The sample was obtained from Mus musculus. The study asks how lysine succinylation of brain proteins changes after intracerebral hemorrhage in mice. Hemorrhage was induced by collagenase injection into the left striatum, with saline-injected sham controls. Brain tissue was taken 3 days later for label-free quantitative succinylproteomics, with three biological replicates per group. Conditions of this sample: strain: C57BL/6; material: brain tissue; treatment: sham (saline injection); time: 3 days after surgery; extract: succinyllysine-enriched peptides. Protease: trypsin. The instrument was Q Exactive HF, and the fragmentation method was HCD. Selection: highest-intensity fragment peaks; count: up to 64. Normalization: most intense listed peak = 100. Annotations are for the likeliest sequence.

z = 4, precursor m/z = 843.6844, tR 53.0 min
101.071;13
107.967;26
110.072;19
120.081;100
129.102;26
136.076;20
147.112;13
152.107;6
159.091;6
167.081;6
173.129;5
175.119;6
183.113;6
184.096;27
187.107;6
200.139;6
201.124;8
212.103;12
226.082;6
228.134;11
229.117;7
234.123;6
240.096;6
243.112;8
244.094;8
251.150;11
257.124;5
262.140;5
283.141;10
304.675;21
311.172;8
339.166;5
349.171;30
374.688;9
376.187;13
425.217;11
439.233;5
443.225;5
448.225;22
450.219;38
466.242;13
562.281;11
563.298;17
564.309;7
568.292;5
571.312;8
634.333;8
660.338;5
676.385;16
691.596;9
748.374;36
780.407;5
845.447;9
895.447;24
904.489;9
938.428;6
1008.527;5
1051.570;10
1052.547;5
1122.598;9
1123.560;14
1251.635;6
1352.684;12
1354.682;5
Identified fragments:
147.112 → y1
262.140 → y2
349.171 → y3
450.219 → y4
676.385 → y6
904.489 → y7
1051.570 → y8
1122.598 → y9
1251.635 → y10
1352.684 → y11
660.338 → y17³⁺
251.150 → b2
466.242 → b5
563.298 → b6
634.333 → b7
748.374 → b8
374.688 → b8²⁺
895.447 → b9
448.225 → b9²⁺
1008.527 → b10
1123.560 → b11
562.281 → b11²⁺
129.102 → y1-H2O
845.447 → y14-H2O²⁺
1052.547 → b22-NH3²⁺
173.129 → int(TV-CO)
183.113 → int(TV-H2O)
200.139 → int(VQ-CO)
201.124 → int(TV)
228.134 → int(VQ)
229.117 → int(LD)
257.124 → int(QQ)
283.141 → int(PAN)
376.187 → int(FK(succ))
101.071 → Q immonium
110.072 → H immonium
120.081 → F immonium
Proposed peptide: LHGGTPANFLDVGGGATVQQVTEAFK(succ)LITSDK (0.99)
Mods: succinylation on K26; Molecular formula: C149H235N39O50; Theoretical neutral mass: 3370.7045 Da; Error: +1.2 ppm; Intensity explained: 69%; Bonds covered: 19 of 31; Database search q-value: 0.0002; Taxon: Mus musculus; Measured neutral mass: 3370.708 Da